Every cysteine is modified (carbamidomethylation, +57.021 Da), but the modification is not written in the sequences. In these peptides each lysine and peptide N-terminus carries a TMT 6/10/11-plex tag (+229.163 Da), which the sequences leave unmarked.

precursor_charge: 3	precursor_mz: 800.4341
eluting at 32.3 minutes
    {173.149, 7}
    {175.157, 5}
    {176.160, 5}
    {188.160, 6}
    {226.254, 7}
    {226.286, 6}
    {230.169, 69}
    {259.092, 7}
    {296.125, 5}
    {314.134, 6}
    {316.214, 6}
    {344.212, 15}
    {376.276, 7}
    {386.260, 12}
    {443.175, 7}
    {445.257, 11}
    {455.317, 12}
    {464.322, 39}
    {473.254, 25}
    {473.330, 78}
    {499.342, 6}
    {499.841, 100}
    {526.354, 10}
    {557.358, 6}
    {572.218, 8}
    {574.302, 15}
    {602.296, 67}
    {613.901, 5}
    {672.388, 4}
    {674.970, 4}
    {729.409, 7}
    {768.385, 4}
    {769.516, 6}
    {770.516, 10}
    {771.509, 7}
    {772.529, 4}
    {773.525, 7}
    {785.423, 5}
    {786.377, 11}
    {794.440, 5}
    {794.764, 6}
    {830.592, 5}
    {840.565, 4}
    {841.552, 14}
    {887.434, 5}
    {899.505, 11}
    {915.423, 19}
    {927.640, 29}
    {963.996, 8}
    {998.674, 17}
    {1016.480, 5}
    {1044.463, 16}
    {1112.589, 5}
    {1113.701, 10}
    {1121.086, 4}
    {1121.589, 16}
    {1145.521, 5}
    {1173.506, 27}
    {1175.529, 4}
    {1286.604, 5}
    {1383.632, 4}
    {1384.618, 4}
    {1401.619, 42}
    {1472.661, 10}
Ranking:
1) NEEPSEEEIDAPKPK [99%]
PTMs: only the fixed ones; Formula: C96[13C]12H174N21[15N]3O36; Calculated mass: 2398.2836 Da; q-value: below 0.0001; From protein: Nucleolar RNA helicase 2 (DDX21, Q9NR30); Residues: 117-131; Residues the ladder does not order: P4-S5
Ions assigned: y5(2+) (499.841); y2 (473.330); cleaved tag (230.169); b3 (602.296); b10 (1401.619); y4(2+) (464.322); y4 (927.640); b8 (1173.506); b2 (473.254); b6 (915.423); y5 (998.674); b7 (1044.463); b1 (344.212); a3 (574.302); y2-18 (455.317); b5 (786.377); y12(2+) (899.505); a2 (445.257); y6 (1113.701); internal-APK (526.354); b11 (1472.661); b13(2+) (963.996); internal-PSEEE (572.218); internal-EE (259.092); internal-EEPS (443.175); y1 (376.276); a1 (316.214); precursor-17(3+) (794.764); internal-EPS (314.134); y6(2+) (557.358); y3 (830.592); a6 (887.434); precursor-18(3+) (794.440); b9 (1286.604); a8 (1145.521); internal-EPS-18 (296.125); y7(2+) (613.901); b10-18 (1383.632); b5-18 (768.385)

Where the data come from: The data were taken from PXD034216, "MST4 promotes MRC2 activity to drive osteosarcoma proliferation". The origin of the sample is Homo sapiens. Recorded for this sample: strain: SaOS-2; material: osteosarcoma cells; tmt mix: MST4 overexpression and empty vector control, three replicates each. Protein digestion was performed with trypsin. Instrument: Orbitrap Fusion; fragmentation: HCD.